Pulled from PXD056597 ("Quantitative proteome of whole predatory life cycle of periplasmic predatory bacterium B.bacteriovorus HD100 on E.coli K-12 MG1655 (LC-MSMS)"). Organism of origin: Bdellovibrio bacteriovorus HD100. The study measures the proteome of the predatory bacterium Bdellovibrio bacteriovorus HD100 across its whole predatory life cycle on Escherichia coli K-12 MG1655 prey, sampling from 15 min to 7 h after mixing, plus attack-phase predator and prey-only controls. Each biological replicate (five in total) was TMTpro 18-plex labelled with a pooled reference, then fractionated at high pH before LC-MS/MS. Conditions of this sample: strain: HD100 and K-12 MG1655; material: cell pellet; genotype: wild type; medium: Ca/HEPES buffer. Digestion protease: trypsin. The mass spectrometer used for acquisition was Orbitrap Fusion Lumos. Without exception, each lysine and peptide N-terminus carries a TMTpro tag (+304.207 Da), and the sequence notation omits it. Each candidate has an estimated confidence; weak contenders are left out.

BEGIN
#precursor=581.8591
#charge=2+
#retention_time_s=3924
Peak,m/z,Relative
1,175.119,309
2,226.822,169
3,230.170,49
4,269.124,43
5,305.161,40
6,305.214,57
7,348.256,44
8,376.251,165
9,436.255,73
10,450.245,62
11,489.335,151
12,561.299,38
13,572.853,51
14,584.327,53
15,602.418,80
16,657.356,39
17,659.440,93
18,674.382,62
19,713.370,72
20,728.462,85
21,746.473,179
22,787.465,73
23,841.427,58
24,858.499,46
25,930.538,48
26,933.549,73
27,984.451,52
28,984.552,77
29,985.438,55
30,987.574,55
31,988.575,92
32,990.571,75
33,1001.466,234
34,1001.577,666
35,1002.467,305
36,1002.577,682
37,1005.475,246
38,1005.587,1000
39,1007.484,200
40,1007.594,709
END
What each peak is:
* 175.119 = y1
* 305.214 = whole tag
* 348.256 = a1
* 376.251 = b1
* 489.335 = b2
* 561.299 = y5
* 572.853 = parent-18^2
* 602.418 = b3
* 657.356 = y6-17
* 659.440 = b4
* 674.382 = y6
* 728.462 = b5-18
* 746.473 = b5
* 787.465 = y7
Assignment: AILGSLER
Chance of being right: 0.99
PTMs: only the fixed ones; Monoisotopic mass: 1161.7042 Da; Precursor error: -0.5 ppm; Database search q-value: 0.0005